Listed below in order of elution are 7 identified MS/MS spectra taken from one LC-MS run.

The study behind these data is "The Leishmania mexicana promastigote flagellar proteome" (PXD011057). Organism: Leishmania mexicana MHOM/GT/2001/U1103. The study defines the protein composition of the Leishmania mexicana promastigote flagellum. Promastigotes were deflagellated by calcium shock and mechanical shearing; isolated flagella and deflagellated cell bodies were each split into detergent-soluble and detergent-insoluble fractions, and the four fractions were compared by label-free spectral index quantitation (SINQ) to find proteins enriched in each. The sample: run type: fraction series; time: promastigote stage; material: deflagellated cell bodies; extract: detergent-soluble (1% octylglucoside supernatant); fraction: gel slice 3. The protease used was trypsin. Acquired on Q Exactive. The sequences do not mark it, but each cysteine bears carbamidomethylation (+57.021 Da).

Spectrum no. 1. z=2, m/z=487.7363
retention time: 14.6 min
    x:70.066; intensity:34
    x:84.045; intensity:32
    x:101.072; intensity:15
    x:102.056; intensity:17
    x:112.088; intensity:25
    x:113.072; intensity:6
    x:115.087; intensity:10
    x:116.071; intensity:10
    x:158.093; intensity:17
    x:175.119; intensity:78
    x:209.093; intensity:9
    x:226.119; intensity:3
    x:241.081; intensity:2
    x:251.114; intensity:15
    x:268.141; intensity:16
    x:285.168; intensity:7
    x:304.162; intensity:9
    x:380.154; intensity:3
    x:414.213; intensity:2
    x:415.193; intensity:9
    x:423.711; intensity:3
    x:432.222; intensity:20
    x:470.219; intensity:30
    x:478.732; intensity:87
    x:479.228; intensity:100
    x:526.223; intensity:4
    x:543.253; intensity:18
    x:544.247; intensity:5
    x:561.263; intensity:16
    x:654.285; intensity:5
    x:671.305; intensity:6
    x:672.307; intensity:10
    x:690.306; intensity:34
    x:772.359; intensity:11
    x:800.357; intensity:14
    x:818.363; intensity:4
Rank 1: QREEQER (confidence 99%)
Molecular formula: C37H63N15O16 | Calculated monoisotopic mass: 973.4577 Da | Backbone bonds with an ion: 6 of 6 | Precursor neutral mass: 973.458 Da
Fragment assignments:
Imm-E-H2O	84.045
a1	101.072
Imm-E	102.056
Imm-R-NH3	112.088
y1-NH3	158.093
y1	175.119
b2-NH3	268.141
b2	285.168
y2	304.162
b3	414.213
y3-NH3	415.193
y6 2+	423.711
y3	432.222
prec-H2O 2+	478.732
prec-NH3 2+	479.228
b4-NH3	526.223
b4	543.253
y4	561.263
b5-NH3	654.285
b5	671.305
y5-H2O	672.307
y5	690.306
a6	772.359
b6	800.357

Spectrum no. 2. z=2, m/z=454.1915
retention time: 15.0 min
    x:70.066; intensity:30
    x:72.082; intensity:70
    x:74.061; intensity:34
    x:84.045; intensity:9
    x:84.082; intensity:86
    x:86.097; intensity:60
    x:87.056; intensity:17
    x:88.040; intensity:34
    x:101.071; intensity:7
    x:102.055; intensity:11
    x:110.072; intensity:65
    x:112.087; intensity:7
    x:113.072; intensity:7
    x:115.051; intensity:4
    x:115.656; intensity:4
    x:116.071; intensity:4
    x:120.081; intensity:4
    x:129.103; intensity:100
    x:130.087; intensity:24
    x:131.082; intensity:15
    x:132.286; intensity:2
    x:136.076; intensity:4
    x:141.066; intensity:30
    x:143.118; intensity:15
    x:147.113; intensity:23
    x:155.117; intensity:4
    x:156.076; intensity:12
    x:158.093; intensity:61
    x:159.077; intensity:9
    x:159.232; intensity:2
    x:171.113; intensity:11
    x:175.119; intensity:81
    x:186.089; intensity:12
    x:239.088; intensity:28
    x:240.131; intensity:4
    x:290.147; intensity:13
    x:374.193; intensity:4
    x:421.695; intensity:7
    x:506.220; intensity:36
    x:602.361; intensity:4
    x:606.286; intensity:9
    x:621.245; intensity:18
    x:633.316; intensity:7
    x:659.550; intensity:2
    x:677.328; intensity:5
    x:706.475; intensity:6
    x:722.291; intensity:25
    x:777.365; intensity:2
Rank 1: NATDSEDR (confidence 98%)
Molecular formula: C33H54N12O18 | Calculated monoisotopic mass: 906.3679 Da | Backbone bonds with an ion: 5 of 7 | Precursor neutral mass: 906.368 Da
Fragment assignments:
Imm-T	74.061
Imm-E-H2O	84.045
a1	87.056
Imm-D	88.040
Imm-E	102.055
Imm-R-NH3	112.087
a2	158.093
y1	175.119
b2	186.089
y2	290.147
y4	506.220
y5	621.245
y6	722.291

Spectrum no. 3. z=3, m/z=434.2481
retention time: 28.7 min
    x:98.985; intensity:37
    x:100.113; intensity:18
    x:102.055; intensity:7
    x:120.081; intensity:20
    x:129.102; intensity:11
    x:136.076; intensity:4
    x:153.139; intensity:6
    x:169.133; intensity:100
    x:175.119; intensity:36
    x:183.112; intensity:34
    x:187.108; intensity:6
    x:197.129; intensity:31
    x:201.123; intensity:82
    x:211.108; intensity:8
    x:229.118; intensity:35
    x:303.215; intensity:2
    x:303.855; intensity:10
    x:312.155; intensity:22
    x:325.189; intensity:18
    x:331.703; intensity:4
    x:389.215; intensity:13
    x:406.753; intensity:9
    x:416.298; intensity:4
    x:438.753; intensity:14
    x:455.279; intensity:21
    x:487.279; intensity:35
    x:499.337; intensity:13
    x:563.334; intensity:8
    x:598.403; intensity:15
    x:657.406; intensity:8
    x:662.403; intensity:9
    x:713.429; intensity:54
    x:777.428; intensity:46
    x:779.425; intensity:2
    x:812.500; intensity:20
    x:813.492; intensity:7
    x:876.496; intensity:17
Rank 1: EVVPVDVM[Oxidation]LKR (confidence 99%)
Molecular formula: C57H101N15O17S | Calculated monoisotopic mass: 1299.7221 Da | Backbone bonds with an ion: 9 of 10 | Precursor neutral mass: 1299.722 Da
Fragment assignments:
a1	102.055
internal VP-CO	169.133
y1	175.119
internal VP	197.129
a2	201.123
b2-H2O	211.108
b2	229.118
y2	303.215
internal PVD	312.155
y8 3+	325.189
y5 2+	331.703
y6 2+	389.215
y7-CH4SO 2+	406.753
y3	416.298
y7 2+	438.753
y8-CH4SO 2+	455.279
y8 2+	487.279
y4-CH4SO	499.337
y4	563.334
y5-CH4SO	598.403
y5	662.403
y6-CH4SO	713.429
y6	777.428
y7-CH4SO	812.500
y7	876.496

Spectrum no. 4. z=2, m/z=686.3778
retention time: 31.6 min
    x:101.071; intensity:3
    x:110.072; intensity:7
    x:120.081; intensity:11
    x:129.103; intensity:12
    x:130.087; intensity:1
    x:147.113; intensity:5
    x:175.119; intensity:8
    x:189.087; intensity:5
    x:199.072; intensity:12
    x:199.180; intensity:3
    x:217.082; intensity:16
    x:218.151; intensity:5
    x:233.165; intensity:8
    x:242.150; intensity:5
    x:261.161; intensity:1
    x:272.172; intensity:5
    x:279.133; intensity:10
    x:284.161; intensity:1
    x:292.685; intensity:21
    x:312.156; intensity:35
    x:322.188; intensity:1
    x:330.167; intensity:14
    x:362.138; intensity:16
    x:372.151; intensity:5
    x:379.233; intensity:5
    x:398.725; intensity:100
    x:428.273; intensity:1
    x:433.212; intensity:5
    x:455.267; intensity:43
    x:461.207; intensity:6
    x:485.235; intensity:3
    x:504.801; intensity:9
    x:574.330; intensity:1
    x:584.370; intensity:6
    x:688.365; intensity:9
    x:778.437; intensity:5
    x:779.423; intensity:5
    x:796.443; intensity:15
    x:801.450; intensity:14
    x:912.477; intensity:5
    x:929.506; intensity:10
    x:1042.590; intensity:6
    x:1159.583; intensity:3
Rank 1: DTLLQINEQVAK (confidence 99%)
Molecular formula: C59H102N16O21 | Calculated monoisotopic mass: 1370.7405 Da | Backbone bonds with an ion: 7 of 11 | Precursor neutral mass: 1370.741 Da
Fragment assignments:
Imm-Q	101.071
y1-H2O	129.103
y1-NH3	130.087
y1	147.113
a2	189.087
b2-H2O	199.072
b2	217.082
y2	218.151
b3-H2O	312.156
b3	330.167
internal NEQ	372.151
internal QINE	485.235
y6	688.365
y7	801.450
y8-NH3	912.477
y8	929.506
y9	1042.590

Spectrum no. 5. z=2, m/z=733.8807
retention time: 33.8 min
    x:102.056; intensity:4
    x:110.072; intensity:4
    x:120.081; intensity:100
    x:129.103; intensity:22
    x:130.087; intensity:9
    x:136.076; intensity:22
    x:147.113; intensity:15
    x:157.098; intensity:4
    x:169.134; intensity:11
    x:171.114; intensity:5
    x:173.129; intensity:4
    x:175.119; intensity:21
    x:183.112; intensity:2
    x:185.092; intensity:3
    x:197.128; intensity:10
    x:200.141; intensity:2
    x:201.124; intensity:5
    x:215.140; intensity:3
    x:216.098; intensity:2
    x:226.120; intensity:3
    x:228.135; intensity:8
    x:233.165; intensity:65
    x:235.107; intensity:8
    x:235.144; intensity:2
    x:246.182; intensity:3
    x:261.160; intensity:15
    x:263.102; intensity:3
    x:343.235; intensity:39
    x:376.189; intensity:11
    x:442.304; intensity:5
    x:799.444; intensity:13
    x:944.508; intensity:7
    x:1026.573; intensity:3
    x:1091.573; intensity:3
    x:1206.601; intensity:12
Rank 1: FIDFGNTETVPVK (confidence 99%)
Molecular formula: C68H103N15O21 | Calculated monoisotopic mass: 1465.7453 Da | Backbone bonds with an ion: 7 of 12 | Precursor neutral mass: 1465.747 Da
Fragment assignments:
Imm-E	102.056
Imm-F	120.081
y1-H2O	129.103
y1-NH3	130.087
y1	147.113
internal VP-CO	169.134
internal TV-CO	173.129
internal TV-H2O	183.112
internal VP	197.128
internal TV	201.124
internal NT	216.098
a2	233.165
internal DF-CO	235.107
y2	246.182
b2	261.160
internal DF	263.102
y3	343.235
b3	376.189
y4	442.304
y9	944.508
y10	1091.573
y11	1206.601

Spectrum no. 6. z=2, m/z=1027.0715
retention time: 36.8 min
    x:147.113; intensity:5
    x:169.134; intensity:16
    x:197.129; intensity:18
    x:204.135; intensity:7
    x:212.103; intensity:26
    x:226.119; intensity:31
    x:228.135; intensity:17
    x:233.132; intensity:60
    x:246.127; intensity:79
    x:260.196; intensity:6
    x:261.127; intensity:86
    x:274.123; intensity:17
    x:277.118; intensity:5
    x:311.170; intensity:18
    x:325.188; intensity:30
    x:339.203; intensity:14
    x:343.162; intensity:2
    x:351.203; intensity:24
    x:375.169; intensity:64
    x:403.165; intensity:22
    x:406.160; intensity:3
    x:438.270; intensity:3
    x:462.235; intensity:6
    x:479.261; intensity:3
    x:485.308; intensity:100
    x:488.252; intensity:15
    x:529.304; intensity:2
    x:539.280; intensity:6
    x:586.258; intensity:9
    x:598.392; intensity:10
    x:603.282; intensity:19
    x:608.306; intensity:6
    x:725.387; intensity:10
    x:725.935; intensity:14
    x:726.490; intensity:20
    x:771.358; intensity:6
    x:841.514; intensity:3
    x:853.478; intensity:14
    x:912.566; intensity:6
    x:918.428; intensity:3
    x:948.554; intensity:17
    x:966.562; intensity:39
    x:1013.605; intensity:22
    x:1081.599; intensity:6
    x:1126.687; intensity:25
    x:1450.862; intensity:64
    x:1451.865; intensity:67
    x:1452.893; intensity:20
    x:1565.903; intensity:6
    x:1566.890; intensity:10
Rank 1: M[Oxidation]LNLDPNILTADKLPQIK (confidence 99%)
Molecular formula: C91H157N23O28S | Calculated monoisotopic mass: 2052.1289 Da | Backbone bonds with an ion: 12 of 17 | Precursor neutral mass: 2052.128 Da
Fragment assignments:
y1	147.113
b2-CH4SO	197.129
internal PN	212.103
internal PQ	226.119
internal LN	228.135
a2	233.132
y2	260.196
b2	261.127
b3-CH4SO	311.170
internal PNI	325.188
internal LPQ	339.203
internal NLD	343.162
b3	375.169
internal PNIL	438.270
y4	485.308
b4	488.252
b5-CH4SO	539.280
b5-NH3	586.258
y5	598.392
b5	603.282
y13 2+	725.935
y6	726.490
y7	841.514
y9	1013.605
y10	1126.687
y13	1450.862
y13 iso1	1451.865
y14	1565.903
Probable co-eluting peptide: CLEM[Oxidation]FEEVAENKEDYKQFYEQFGK (3+), giving y2 204.135, b2 274.123, y3 351.203, b3 403.165, y4 479.261, y5 608.306

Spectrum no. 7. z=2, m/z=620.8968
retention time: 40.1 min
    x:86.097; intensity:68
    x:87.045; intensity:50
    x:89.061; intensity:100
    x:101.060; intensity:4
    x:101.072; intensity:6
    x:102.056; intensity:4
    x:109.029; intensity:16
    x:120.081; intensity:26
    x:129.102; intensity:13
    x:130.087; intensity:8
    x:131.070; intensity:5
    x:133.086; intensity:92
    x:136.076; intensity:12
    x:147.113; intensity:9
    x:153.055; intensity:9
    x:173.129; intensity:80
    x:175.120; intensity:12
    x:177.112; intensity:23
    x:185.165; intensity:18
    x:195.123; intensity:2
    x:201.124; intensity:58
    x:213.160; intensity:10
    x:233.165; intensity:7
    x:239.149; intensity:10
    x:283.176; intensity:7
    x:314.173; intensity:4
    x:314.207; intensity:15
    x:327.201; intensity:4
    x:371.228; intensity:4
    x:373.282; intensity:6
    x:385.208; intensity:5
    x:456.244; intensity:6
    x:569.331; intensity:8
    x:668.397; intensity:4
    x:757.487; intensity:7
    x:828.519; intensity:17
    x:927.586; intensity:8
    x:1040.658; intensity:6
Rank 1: TVLVAAELALLK (confidence 99%)
Molecular formula: C58H105N13O16 | Calculated monoisotopic mass: 1239.7802 Da | Backbone bonds with an ion: 6 of 11 | Precursor neutral mass: 1239.779 Da
Fragment assignments:
Imm-L/I	86.097
Imm-E	102.056
y1-H2O	129.102
y1-NH3	130.087
y1	147.113
a2	173.129
b2	201.124
internal AEL	314.173
b3	314.207
y3	373.282
internal AAEL	385.208
y7	757.487
y8	828.519
y9	927.586